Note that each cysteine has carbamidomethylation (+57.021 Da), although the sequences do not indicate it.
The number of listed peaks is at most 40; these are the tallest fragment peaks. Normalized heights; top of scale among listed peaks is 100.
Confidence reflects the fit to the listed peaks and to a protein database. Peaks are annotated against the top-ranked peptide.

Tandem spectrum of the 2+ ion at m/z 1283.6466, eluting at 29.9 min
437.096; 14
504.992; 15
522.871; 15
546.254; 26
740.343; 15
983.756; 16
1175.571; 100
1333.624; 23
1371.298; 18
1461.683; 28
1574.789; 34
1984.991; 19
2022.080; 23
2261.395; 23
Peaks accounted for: 1175.571 y9; 1333.624 y11 +SA; 1461.683 y12 +Q; 1574.789 y13 +L; 546.254 b5
Candidate: SDPFVGLYLLQSAPSEYFYTLR
Posterior probability: 0.60
Could also be: something unlisted [0.40]

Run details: Recorded for this sample: organism: Helicobacter pylori. Digestion enzyme: trypsin.